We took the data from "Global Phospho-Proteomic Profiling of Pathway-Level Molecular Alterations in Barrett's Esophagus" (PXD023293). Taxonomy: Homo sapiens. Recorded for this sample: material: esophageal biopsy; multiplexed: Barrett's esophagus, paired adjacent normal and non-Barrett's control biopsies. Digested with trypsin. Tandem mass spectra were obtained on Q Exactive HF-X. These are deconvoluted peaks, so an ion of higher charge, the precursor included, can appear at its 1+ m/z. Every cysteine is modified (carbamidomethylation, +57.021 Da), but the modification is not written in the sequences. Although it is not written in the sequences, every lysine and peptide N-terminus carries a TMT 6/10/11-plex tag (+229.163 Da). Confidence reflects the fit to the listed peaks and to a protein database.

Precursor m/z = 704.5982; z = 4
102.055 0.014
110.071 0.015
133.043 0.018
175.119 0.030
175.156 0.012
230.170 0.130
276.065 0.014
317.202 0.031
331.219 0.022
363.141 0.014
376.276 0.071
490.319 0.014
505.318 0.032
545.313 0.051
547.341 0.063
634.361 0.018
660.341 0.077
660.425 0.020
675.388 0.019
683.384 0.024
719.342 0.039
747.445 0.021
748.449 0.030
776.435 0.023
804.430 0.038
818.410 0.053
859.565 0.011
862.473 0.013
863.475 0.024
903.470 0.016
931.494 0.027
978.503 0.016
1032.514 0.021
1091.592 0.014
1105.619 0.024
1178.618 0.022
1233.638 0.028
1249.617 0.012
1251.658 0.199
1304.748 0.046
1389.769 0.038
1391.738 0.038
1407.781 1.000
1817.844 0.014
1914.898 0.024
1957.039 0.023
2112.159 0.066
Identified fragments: 175.119 = y_1 +R | 1817.844 = y_16 | 1914.898 = y_17 +P | 331.219 = b_1 +T | 675.388 = b_5 | 804.430 = b_6 +E | 776.435 = a_6 | 102.055 = imm. E | 110.071 = imm. H | 230.170 = cleaved tag
Candidate: TLSSGEPPGTLTSAMTHDEDLDRR
Estimated probability: 90%
Bond coverage: 6 of 23
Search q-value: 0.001
Source protein: Coiled-coil domain-containing protein 93 (CCDC93, Q567U6)
Position in protein: 433-456
Protein's organism: Homo sapiens
Order taken from the database: L2-G5, G9-R23